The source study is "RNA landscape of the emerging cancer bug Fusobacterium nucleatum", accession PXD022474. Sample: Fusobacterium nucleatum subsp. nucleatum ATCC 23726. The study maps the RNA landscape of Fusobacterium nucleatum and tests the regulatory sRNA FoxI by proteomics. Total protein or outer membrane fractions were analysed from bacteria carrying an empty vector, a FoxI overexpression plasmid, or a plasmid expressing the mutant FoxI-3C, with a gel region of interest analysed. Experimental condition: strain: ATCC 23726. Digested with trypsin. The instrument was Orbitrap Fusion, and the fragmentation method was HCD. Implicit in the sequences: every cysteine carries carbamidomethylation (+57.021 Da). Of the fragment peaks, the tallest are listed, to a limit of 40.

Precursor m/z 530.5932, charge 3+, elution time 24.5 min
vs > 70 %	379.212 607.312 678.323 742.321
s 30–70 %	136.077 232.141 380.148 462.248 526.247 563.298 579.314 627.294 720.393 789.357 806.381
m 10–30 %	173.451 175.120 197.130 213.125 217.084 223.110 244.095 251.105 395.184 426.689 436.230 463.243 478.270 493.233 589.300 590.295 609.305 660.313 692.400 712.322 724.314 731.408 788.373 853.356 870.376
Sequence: KVSYEIQDTM[+15.9949]FGR - confident, 99%
Modified residues: oxidation on M10; Formula: C69H108N18O23S; Intensity explained: 83%; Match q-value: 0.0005; From protein: DNA-directed RNA polymerase subunit alpha (rpoA, Q8RE44); Protein positions: 177-189; Order not shown by the fragments: K1-Y4
Marked peaks: 136.077 is immonium Y, 175.120 is y1, 217.084 is int(DT), 223.110 is int(SY-CO), 232.141 is y2, 244.095 is int(QD), 251.105 is int(SY), 379.212 is y3, 380.148 is int(SYE), 426.689 is y7-H2O++, 462.248 is y4-CH4SO, 478.270 is b4, 493.233 is int(SYEI), 526.247 is y4, 563.298 is y5-CH4SO, 579.314 is a5, 589.300 is b5-H2O, 607.312 is b5, 627.294 is y5, 678.323 is y6-CH4SO, 692.400 is a6, 720.393 is b6, 724.314 is y6-H2O, 742.321 is y6, 806.381 is y7-CH4SO, 853.356 is y7-NH3, 870.376 is y7